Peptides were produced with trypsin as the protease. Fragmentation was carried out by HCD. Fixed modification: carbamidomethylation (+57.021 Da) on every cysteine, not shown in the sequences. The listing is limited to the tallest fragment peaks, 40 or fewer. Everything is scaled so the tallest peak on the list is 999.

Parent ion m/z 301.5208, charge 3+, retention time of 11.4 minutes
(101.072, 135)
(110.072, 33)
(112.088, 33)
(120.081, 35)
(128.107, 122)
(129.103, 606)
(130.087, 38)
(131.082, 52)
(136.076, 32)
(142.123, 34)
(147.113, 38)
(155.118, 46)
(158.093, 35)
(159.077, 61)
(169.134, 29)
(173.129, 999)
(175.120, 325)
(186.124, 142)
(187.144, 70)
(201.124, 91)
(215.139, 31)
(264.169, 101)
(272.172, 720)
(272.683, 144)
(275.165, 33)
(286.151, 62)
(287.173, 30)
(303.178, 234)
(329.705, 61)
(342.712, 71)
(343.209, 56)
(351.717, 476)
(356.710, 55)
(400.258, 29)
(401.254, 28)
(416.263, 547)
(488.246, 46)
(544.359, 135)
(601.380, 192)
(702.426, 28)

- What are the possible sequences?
  TVTGKIQR 99%

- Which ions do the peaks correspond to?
  101.07 [immonium Q] | 112.09 [immonium R-NH3] | 131.08 [int TG-CO] | 158.09 [y1-NH3+] | 159.08 [int TG] | 173.13 [a2+] | 175.12 [y1+] | 186.12 [int GK] | 201.12 [b2+] | 264.17 [y4-NH3++] | 272.68 [y4++] | 286.15 [y2-NH3+] | 287.17 [int TGK] | 303.18 [y2+] | 342.71 [y6-H2O++] | 351.72 [y6++] | 400.26 [int TGKI] | 401.25 [y7++] | 416.26 [y3+] | 544.36 [y4+] | 601.38 [y5+] | 702.43 [y6+]

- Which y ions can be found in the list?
  y1, y2, y3, y4, y5, y6 and y7.

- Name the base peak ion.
  m/z: 173.129 | Ion: a2+ | Description: the first 2 residues (TV), charge 1+, minus CO

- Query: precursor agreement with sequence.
  m/z (calc) = 301.5188; error = +6.7 ppm.

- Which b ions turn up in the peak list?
  b2.